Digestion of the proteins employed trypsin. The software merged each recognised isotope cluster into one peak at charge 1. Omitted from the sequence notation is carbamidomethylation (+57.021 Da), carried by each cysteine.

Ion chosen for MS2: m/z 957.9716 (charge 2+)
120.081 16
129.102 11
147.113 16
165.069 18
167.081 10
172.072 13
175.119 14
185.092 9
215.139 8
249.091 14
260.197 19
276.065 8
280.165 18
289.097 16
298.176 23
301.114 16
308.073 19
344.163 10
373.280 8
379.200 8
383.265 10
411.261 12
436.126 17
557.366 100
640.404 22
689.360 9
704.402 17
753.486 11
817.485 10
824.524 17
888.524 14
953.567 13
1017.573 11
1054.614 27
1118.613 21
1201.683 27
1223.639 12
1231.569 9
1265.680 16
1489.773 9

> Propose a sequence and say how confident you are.
LTM(ox)CQFTEALM(ox)PSLLK - 99%

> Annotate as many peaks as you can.
120.081 imm(F), 129.102 y1-H2O, 147.113 y1, 167.081 int PS-H2O, 185.092 int PS, 215.139 b2, 249.091 int TM(ox), 260.197 y2, 289.097 int CQ, 298.176 b3-CH4SO, 308.073 int M(ox)C, 344.163 b3-H2O, 373.280 y3, 411.261 int PSLL, 557.366 y5, 640.404 y6-CH4SO, 704.402 y6, 753.486 y7-CH4SO, 817.485 y7, 824.524 y8-CH4SO, 888.524 y8, 953.567 y9-CH4SO, 1017.573 y9, 1054.614 y10-CH4SO, 1118.613 y10, 1201.683 y11-CH4SO, 1265.680 y11, 1489.773 y13-CH4SO

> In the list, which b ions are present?
b2.